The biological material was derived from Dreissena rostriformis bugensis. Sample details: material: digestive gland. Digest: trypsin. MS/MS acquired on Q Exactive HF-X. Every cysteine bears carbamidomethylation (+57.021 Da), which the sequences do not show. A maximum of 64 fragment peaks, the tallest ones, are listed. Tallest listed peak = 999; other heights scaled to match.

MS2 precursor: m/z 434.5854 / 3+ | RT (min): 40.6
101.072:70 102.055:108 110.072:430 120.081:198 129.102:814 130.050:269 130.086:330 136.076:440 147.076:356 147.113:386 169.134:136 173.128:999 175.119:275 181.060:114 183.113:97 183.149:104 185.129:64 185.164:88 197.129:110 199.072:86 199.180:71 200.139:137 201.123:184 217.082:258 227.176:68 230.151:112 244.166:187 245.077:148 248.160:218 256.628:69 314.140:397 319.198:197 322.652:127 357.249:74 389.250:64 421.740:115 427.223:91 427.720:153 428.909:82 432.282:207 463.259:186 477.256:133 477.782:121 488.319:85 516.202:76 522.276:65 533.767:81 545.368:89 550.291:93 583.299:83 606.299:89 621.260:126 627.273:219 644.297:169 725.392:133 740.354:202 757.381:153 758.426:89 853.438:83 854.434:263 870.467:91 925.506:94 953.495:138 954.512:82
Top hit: KERDDIILATK
Confidence in the match: almost certain, 99%
Also possible: n/a
Mods: none | Calculated mass: 1300.7351 Da | Order not shown by the fragments: K1-D5
What each peak is:
102.055  immonium E
129.102  y1-H2O
130.086  y1-NH3
147.113  y1
230.151  a2
248.160  y2
256.628  b4-NH3++
314.140  b5-NH3++
319.198  y3
322.652  b5++
427.223  b7-NH3++
428.909  precursor-NH3+++
432.282  y4
516.202  int(ERDD)
545.368  y5
627.273  b5-NH3
644.297  b5
740.354  b6-NH3
757.381  b6
853.438  b7-NH3
870.467  b7